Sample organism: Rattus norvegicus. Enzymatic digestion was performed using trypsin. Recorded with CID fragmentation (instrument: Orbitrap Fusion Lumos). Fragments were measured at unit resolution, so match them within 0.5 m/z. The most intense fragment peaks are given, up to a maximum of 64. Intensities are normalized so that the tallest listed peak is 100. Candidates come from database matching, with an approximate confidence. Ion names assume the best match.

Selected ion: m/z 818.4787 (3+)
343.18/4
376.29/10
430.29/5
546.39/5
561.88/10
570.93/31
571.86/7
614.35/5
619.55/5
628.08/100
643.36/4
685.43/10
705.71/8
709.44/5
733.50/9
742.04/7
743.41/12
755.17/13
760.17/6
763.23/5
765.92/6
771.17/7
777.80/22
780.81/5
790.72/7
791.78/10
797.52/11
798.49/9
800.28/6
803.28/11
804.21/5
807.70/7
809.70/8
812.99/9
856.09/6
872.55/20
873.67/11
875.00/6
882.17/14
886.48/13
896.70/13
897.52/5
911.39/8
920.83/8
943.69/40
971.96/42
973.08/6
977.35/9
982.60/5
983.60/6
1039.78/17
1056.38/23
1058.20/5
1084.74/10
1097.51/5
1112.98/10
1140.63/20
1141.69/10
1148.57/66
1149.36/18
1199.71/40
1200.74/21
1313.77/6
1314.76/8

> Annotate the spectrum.
628.08 → y6²⁺
1199.71 → b9
570.93 → y5²⁺
1056.38 → y14²⁺
1200.74 → b9+i
1140.63 → y5
872.55 → b6
1039.78 → b14²⁺
896.70 → y3
743.41 → b5
873.67 → b6+i
685.43 → y7²⁺
376.29 → y1
1084.74 → b8
1141.69 → y5+i
791.78 → y9²⁺
733.50 → y2
977.35 → y12²⁺
920.83 → y11²⁺
742.04 → y8²⁺
856.09 → y10²⁺
1313.77 → b10
897.52 → y3+i
430.29 → b2
343.18 → b1

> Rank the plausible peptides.
  [+229.1629]-LSALEEVIDNPFYK[+229.1629]K[+229.1629]: 99%